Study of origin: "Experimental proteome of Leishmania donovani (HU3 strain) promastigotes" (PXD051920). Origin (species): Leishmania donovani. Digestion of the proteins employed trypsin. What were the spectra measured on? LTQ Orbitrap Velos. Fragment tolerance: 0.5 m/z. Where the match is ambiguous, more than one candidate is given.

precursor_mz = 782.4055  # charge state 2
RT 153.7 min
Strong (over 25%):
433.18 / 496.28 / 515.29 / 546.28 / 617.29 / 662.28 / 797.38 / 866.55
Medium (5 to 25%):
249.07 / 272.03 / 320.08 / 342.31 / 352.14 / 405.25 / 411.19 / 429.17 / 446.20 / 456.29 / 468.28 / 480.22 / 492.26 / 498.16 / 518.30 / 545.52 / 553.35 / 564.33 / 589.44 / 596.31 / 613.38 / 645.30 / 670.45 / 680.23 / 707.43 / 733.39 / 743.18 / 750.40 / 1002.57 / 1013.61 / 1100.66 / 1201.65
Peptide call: SFGATSFVPGPPFPR - very high, 99%
Modifications: none | Explained intensity: 27% | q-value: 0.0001 | Source protein: Phosphatase_2C_putative/GeneDB:LmjF.30.0380 (CGC20_7500, A0A504X357) | Residues: 282-296 | Taxon: Leishmania donovani | Order not fixed by the main ion series: S1-A4, P11-R15
Fragment ions: b5-18 (446.20), y5-17 (596.31), y5 (613.38), y6 (670.45), y7-17 (750.40), b8 (797.38), y8 (866.55), y9 (1013.61), y10 (1100.66), y11 (1201.65)